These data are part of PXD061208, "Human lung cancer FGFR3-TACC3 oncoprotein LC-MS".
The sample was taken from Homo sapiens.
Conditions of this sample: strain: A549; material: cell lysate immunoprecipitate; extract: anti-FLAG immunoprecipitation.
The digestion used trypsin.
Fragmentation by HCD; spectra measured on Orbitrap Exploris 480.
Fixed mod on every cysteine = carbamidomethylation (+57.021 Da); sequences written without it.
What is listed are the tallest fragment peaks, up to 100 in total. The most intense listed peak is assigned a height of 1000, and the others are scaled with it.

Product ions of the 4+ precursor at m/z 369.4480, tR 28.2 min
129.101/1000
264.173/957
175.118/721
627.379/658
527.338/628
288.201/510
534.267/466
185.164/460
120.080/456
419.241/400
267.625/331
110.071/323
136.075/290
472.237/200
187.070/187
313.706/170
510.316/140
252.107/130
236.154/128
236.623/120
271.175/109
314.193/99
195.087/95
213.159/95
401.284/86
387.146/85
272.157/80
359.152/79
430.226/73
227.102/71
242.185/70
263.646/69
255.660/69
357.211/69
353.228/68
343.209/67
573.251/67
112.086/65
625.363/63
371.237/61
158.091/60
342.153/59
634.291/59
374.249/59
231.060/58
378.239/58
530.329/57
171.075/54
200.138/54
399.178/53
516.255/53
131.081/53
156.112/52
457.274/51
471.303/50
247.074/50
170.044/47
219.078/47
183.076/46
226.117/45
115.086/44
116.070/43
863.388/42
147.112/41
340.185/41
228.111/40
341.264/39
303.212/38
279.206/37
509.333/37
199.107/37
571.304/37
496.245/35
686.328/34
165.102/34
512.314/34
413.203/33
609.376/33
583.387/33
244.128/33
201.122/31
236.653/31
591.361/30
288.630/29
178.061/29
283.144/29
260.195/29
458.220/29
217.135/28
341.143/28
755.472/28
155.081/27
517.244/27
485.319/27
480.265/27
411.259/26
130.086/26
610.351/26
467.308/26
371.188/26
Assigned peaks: 175.118 [y1 +R]; 288.201 [y2 +L]; 401.284 [y3 +I]; 530.329 [y4 +E]; 627.379 [y5 +P]; 314.193 [y5^2]; 755.472 [y6 +K]; 378.239 [y6^2]; 457.274 [y8^2 +SA]; 252.107 [b3 +GGH]; 399.178 [b4 +F]; 158.091 [y1-17]; 271.175 [y2-17]; 512.314 [y4-18]; 610.351 [y5-17]; 340.185 [int(PEI)]; 342.153 [int(GHF)]; 110.071 [imm(H)]; 112.086 [imm(R-17)]; 120.080 [imm(F)]; 136.075 [imm(Y)]
Best hit: GGHFYSAKPEILR
Reliability: 99%
Modified residues: none
Calculated monoisotopic mass: 1473.7728 Da
Explained intensity: 32%
Backbone bonds with an ion: 9 of 12
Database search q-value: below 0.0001
Species: Homo sapiens
Measured neutral mass: 1473.763 Da
Stretches of unproven order: G1-H3, S6-A7